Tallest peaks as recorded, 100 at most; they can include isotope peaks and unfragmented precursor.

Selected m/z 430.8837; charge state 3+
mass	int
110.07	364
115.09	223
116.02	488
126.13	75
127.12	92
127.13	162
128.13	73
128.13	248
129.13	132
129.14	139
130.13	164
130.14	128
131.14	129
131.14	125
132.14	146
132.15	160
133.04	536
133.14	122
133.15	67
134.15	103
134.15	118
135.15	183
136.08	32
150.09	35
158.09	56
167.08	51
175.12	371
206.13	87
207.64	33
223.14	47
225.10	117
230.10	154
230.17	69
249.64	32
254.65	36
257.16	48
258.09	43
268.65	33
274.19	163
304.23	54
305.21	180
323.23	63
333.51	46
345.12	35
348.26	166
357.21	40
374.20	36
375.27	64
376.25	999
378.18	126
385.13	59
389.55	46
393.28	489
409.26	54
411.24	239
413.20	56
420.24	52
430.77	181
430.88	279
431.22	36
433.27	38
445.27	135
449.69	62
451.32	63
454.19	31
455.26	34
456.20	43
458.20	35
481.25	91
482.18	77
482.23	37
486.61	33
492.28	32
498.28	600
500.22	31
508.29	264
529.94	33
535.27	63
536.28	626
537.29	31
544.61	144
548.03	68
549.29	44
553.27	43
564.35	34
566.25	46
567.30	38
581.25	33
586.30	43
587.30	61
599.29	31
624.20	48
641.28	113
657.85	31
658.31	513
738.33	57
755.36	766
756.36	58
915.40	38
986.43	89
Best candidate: [TMTpro]-AC[Carbamidomethyl]PC[Carbamidomethyl]SHVR
Confidence in the match: almost certain
Lower-ranked matches: n/a
PTMs: a TMTpro tag on the N-terminus, carbamidomethylation on C2 and carbamidomethylation on C4
Calculated monoisotopic mass: 1289.6294 Da
Error: -0.1 ppm
Backbone bonds with an ion: 7 of 7
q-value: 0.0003
Protein match: Autophagy-related protein 2 homolog A (ATG2A, Q2TAZ0)
Taxon: Homo sapiens
Order not shown by the fragments: none
Assignments: 376.25 (b1), 755.36 (y6), 536.28 (b2), 498.28 (y4), 133.04 (imm(C(cam))), 658.31 (y5), 175.12 (y1), 110.07 (imm(H)), 430.88 (prec^3+), 508.29 (a2), 128.13 (reporter), 411.24 (y3), 135.15 (reporter), 305.21 (intact tag), 348.26 (a1), 130.13 (reporter), 274.19 (y2), 127.13 (reporter), 132.15 (reporter), 230.10 (internal-C[Carbamidomethyl]P-28), 132.14 (reporter), 129.14 (reporter), 129.13 (reporter), 131.14 (reporter), 130.14 (reporter), 378.18 (y6^2+), 131.14 (reporter), 133.14 (reporter), 134.15 (reporter), 225.10 (internal-SH), 641.28 (y5-17), 134.15 (reporter), 127.12 (reporter), 481.25 (y4-17), 206.13 (y3^2+), 482.18 (internal-PC[Carbamidomethyl]SH), 126.13 (reporter), 128.13 (reporter), 133.15 (reporter), 449.69 (y7-17^2+), 385.13 (internal-C[Carbamidomethyl]SH), 756.36 (y6 M+1), 738.33 (y6-17), 158.09 (y1-17), 257.16 (y2-17), 258.09 (internal-C[Carbamidomethyl]P), 915.40 (y7), 345.12 (internal-PC[Carbamidomethyl]S), 458.20 (y7^2+), 581.25 (internal-PC[Carbamidomethyl]SHV), 249.64 (y4^2+), 537.29 (b2 M+1), 500.22 (b6-18^2+)

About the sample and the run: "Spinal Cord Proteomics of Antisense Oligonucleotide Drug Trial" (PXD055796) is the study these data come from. Taxonomy: Homo sapiens. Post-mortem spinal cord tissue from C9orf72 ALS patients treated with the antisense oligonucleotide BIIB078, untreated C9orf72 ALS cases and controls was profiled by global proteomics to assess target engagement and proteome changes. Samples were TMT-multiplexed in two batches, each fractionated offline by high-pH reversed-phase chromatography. Conditions of this sample: run type: fraction series; material: spinal cord tissue; extract: high-pH reversed-phase peptide fraction; fraction: 62. Enzyme used for proteolysis: trypsin. Mass spectrometer: Orbitrap Astral. Fragmentation method: HCD.